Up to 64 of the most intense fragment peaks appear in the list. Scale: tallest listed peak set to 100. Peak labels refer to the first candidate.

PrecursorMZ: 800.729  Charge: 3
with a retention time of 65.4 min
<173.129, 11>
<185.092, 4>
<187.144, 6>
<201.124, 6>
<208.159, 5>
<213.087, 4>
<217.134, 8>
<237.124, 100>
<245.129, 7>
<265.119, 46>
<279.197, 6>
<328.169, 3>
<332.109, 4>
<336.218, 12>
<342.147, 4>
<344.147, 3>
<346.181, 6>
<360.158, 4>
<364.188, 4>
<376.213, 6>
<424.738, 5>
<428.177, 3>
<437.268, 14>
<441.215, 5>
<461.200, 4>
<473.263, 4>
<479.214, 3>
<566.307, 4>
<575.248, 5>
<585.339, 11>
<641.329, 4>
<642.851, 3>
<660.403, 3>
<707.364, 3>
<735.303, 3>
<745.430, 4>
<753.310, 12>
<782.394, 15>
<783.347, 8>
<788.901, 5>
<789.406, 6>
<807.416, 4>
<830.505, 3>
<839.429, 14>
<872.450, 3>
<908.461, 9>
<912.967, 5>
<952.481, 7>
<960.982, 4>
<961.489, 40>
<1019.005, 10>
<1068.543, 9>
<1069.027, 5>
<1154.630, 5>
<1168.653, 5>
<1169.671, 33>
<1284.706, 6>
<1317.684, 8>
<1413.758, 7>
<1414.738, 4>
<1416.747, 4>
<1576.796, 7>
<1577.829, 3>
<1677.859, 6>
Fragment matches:
- a2, 237.124
- b2, 265.119
- y16^2, 961.489
- y10, 1169.671
- y14^2, 839.429
- int PFTYED, 753.310
- y10^2, 585.339
- y17^2, 1019.005
- y18^2, 1068.543
- int PF-CO, 217.134
- int PF, 245.129
- y12, 1413.758
- y13, 1576.796
- y16-H2O^2, 952.481
- y11, 1284.706
- y14, 1677.859
- y13^2 iso1, 789.406
- b3-H2O, 346.181
- y15^2, 912.967
- y13^2, 788.901
- int DPF, 360.158
- b3, 364.188
- int DP, 213.087
- int DP-CO, 185.092
- b4-H2O, 461.200
- b4, 479.214
- y11^2, 642.851
- y12^2, 707.364
- y5, 660.403
- y7, 830.505
Possible peptides:
1. TYVDPFTYEDPNQAVR[Label:13C(6)]EFAK[Label:2H(4)] 99%
Formula: C103[13C]6H152[2H]4N26O35; Theoretical neutral mass: 2399.1679 Da; Bonds covered: 11 of 19; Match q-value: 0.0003; Taxon: Homo sapiens; Residues the ladder does not order: T1-Y2, P11-Q13, A14-V15, R16-K20

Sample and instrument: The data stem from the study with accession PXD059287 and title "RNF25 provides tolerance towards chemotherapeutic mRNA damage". This sample is of Homo sapiens origin. Recorded for this sample: strain: HAP1; material: cells; dose: 5 µM; time: 4 hours; extract: diGly (ubiquitin remnant) peptide enrichment. Peptides were generated by digestion with trypsin. The instrument was Q Exactive Plus, and the fragmentation method was HCD.